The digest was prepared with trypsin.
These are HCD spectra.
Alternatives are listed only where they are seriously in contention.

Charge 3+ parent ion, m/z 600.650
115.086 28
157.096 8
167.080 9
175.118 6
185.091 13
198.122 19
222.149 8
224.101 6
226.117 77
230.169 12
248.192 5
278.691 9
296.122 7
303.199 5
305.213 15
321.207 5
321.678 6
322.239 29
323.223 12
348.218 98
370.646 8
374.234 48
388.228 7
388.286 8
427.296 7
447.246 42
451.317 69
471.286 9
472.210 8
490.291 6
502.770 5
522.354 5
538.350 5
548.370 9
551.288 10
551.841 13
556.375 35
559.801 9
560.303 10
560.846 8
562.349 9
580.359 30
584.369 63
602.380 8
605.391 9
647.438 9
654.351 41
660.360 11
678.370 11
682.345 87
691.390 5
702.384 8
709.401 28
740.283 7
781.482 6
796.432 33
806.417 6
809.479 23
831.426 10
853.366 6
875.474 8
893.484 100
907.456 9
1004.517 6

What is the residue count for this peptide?
Peptide length = 10 residues.

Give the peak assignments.
157.096 int(PS-28) | 167.080 int(PS-18) | 185.091 int(PS) | 198.122 int(PQ-28) | 226.117 int(PQ) | 305.213 tag ion | 447.246 y5^2 | 451.317 y1 | 471.286 b2-98 | 472.210 b1 | 551.288 y7-17^2 | 559.801 y7^2 | 560.303 y7^2 M+1 | 562.349 y2-18 | 580.359 y2 | 584.369 b3-98 | 654.351 a3 | 682.345 b3 | 691.390 y3-18 | 709.401 y3 | 796.432 y4 | 809.479 b5-98 | 875.474 y5-18 | 893.484 y5 | 907.456 b5 | 1004.517 b6

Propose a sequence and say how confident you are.
[+304.2071]-S[+79.9663]PLPQPSEEK[+304.2071] 99%